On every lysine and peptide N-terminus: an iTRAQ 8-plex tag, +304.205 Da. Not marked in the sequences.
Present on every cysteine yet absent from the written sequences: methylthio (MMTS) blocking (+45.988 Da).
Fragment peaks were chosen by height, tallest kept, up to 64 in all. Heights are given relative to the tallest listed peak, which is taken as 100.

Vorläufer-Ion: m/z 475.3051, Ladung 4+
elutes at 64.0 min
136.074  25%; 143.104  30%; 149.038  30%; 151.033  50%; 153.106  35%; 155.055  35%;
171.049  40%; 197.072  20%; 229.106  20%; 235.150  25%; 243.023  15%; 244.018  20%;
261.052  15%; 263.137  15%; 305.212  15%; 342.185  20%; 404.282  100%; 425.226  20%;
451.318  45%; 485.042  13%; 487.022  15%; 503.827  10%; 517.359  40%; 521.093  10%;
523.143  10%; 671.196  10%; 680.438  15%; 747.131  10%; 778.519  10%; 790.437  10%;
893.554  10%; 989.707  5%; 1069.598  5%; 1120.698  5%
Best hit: VIYVLPMLTIK
Confidence in the match: secure
Alternative assignments: -
Explained intensity: 37%
Backbone bonds with an ion: 6 of 10
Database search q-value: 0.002
From protein: Leucine--tRNA ligase, cytoplasmic (LARS1, Q9P2J5)
Protein positions: 371-381
Organism: Homo sapiens
Neutral mass: 1897.191 Da
Residues the ladder does not order: V4-L5, P6-M7, L8-I10
Peak labels: 451.318 y1, 778.519 y4, 503.827 y6(2+), 404.282 b1, 517.359 b2, 680.438 b3, 342.185 int LPM, 136.074 Y immonium, 305.212 intact tag

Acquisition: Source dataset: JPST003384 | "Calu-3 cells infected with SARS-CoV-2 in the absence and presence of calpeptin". The sample originates from Homo sapiens. Conditions of this sample: strain: Calu-3; material: cells. The proteins had been digested by trypsin. Tandem mass spectra were obtained on TripleTOF 5600.